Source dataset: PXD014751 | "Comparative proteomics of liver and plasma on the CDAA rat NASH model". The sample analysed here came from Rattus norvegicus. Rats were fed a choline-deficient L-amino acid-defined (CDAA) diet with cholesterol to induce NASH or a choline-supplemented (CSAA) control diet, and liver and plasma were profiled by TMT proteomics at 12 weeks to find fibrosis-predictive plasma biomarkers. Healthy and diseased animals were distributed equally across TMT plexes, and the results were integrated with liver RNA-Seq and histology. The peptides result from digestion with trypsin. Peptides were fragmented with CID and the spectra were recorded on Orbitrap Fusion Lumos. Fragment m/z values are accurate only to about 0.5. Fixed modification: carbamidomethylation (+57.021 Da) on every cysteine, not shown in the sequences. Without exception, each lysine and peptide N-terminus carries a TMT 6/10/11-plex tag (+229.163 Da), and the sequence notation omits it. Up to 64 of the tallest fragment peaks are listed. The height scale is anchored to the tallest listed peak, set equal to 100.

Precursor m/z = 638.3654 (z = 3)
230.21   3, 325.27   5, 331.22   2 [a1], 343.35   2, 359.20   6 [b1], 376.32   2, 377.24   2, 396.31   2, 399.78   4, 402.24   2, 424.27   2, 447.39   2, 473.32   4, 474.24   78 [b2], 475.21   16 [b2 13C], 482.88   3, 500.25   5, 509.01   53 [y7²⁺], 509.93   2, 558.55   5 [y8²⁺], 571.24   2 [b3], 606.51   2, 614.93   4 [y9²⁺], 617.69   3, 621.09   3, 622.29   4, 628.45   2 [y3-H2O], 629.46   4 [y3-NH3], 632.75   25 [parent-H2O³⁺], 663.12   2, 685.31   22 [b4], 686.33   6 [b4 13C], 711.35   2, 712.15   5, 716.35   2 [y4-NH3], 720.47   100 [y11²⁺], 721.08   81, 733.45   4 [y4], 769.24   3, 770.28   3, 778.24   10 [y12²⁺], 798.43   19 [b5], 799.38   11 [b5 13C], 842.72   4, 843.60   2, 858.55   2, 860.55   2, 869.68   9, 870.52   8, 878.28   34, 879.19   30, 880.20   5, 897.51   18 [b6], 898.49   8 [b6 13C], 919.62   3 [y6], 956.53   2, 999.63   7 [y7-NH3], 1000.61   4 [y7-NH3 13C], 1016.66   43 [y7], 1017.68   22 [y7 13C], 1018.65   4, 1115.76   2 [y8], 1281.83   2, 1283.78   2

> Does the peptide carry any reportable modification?
No, nothing to report.

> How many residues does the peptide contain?
13 amino acid residues.

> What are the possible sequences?
EDPNLVPSVSNKR (99%)

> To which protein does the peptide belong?
Cytochrome c oxidase subunit 5B, mitochondrial (Cox5b, P12075), residues 75 to 87.

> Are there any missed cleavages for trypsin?
The count is 1, after K12.

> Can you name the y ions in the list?
y4, y6, y7, y8, y9, y11 and y12.

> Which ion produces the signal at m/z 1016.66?
The identity of the m/z 1016.66 peak is y7: the last 7 residues (PSVSNKR), charge 1+.